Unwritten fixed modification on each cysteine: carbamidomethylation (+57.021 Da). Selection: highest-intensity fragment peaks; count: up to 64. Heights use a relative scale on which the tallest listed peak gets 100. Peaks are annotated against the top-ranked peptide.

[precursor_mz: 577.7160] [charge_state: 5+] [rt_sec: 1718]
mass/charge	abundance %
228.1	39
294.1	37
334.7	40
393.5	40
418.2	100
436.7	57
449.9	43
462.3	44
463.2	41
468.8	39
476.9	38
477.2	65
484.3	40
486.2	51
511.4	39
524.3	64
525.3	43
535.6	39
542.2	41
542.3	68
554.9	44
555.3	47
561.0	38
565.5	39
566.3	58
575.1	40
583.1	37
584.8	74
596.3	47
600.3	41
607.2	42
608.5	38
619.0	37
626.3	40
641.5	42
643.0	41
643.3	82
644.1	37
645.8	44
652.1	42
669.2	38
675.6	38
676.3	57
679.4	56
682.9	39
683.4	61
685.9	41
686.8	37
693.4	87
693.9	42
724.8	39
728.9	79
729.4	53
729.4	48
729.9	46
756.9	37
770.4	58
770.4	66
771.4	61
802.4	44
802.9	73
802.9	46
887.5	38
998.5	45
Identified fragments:
y_4: 418.2
y_5: 555.3
b_13^2+: 728.9
y_7: 770.4
b_14^2+: 802.9
b_16^2+: 887.5
y_9: 998.5
Candidate: LREIKNGRLAM[Oxidation]SAM[Oxidation]LGLEVQSHITGK (highly likely, 90%)
Modifications: oxidation on M11 and oxidation on M14; Formula: C122H214N38O38S2; Mass error: +0.5 ppm; From protein: Chloroplast light-harvesting complex I protein (Lhca5, A8HPC6); Residues whose order the peaks leave open: L1-A13, L15-G16, E18-V19, Q20-S21, I23-K26

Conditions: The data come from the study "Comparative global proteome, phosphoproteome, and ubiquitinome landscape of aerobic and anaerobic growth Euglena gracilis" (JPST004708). Taxonomy: Euglena gracilis. Euglena gracilis cells were grown aerobically in nitrogen-free medium and then shifted to sealed, dark, non-shaken anaerobic incubation for 2 days, to study metabolic adaptation to anoxia. Global proteome, phosphoproteome and ubiquitome were profiled with three biological replicates per condition; these runs are the ubiquitinome (K-GG enriched) set. Recorded for this sample: strain: NIES-48; material: cells; treatment: aerobic; medium: nitrogen-free modified Cramer-Myers medium pH 3.5; extract: K-epsilon-GG ubiquitin remnant peptide enrichment; method: timsTOF HT, 60 min gradient, DDA. Enzyme: trypsin. MS2 resolution: low (0.5 m/z tolerance).